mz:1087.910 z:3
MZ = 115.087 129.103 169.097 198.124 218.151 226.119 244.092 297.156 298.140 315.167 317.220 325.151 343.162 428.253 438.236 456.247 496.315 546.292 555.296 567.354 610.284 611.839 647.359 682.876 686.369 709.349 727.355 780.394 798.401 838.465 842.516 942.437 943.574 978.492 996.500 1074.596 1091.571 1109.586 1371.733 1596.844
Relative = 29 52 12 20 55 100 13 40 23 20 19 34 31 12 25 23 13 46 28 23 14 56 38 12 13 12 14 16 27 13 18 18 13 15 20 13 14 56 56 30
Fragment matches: AP internal = 169.10, PQ-CO internal = 198.12, y2 = 218.15, PQ internal = 226.12, b3 = 244.09, QPA internal = 297.16, PAE internal = 298.14, a4 = 315.17, y3 = 317.22, b4-H2O = 325.15, b4 = 343.16, a5 = 428.25, b5-H2O = 438.24, b5 = 456.25, PTILA internal = 496.32, PTILAA internal = 567.35, b7-H2O = 610.28, y13++ = 686.37, b8-H2O = 709.35, b8 = 727.36, b9-H2O = 780.39, b9 = 798.40, y8 = 842.52, b11-H2O = 978.49, b11 = 996.50, y10 = 1074.60, b12-H2O = 1091.57, b12 = 1109.59, y13 = 1371.73, y15 = 1596.84
Top hit: EGGVLGDVAPTILAAMGLPQPAEMTGQNLLVKA - 90%
Modified residues: none
Monoisotopic mass: 3260.7149 Da
Matched intensity: 72%
Cleavages seen: 13 of 32
From protein: 2,3-bisphosphoglycerate-independent phosphoglycerate mutase (emp-6, Q7S5B2)
Observed mass: 3260.708 Da

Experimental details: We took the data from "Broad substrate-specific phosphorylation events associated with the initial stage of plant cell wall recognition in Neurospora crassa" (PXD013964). Origin (species): Neurospora crassa. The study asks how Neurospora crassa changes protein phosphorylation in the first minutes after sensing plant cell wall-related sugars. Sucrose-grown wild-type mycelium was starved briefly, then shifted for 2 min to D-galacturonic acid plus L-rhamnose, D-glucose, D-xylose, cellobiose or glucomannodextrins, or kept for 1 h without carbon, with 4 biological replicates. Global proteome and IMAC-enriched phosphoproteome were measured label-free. Experimental condition: strain: FGSC 2489; genotype: wild type; medium: Vogel's salts, pre-grown on 2% sucrose; treatment: D-xylose; dose: 2 mM; time: 2 minute. The sample was digested using trypsin. Instrument = Q Exactive.